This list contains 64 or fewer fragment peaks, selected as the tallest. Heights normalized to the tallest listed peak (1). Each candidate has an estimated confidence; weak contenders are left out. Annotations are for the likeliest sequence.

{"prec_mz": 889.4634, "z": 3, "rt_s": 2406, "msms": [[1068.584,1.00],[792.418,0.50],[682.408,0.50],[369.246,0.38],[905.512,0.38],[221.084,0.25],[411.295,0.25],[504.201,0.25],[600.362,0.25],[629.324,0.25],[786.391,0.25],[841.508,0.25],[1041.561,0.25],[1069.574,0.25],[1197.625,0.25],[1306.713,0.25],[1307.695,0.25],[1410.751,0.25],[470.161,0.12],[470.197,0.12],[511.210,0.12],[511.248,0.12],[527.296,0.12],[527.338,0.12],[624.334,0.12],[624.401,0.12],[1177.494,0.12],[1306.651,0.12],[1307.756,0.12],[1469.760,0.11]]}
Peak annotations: 792.418 is y7 | 905.512 is y8 +L | 1068.584 is y9 +Y | 1197.625 is y10 +E | 786.391 is y13^2 +PNY | 369.246 is b4 | 682.408 is b7 +IAE | 1306.713 is b13 | 1469.760 is b14 +Y | 841.508 is y8-CH4SO
Top hit: LAALIAEALNDPNYEYLTNLGM(+15.99)LK
Reliability: probable, 90%
Also possible: none
Matched intensity: 52%; Bonds covered: 8 of 23; Precursor neutral mass: 2665.368 Da

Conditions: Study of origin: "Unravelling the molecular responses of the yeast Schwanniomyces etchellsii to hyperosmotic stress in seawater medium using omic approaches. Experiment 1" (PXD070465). Sample details: organism: Schwanniomyces etchellsii; strain: CECT 11406; material: yeast cells. The proteins had been digested by trypsin. These spectra were measured on TripleTOF 6600+.